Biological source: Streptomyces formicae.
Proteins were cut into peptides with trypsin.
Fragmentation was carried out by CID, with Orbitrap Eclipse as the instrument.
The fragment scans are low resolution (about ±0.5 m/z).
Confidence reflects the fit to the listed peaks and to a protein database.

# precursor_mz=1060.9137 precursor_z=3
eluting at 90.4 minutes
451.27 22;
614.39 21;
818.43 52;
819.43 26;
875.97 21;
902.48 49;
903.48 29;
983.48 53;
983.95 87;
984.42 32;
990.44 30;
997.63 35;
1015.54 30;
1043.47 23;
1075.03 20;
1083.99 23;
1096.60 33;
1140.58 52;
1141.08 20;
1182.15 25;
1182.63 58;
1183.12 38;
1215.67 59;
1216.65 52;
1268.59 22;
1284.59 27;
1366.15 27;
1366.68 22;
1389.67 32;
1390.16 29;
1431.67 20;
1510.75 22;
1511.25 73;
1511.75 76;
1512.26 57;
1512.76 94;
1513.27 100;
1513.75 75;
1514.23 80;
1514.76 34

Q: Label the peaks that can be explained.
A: y1 (451.27), y2 (614.39), b5 (818.43), b5 M+1 (819.43), b11^2 (875.97), y4 (902.48), y4 M+1 (903.48), b13^2 (983.95), b7 (990.44), y5 (1015.54), b15-NH3^2 or b15-H2O^2 (1075.03), b15^2 (1083.99), y13^2 (1096.60), b16^2 (1140.58), y15^2 (1182.63), y7 (1215.67), y7 M+1 (1216.65), y17^2 (1268.59), b18^2 (1284.59), b19^2 (1366.15), y19^2 (1389.67), y9 (1431.67)

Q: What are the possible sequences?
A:
1. [+304.2071]-VLEGDGDVVK[+304.2071]ETDSLLC[+57.0215]QYK[+304.2071] (99%)

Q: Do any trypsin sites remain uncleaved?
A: 1 missed, following K10.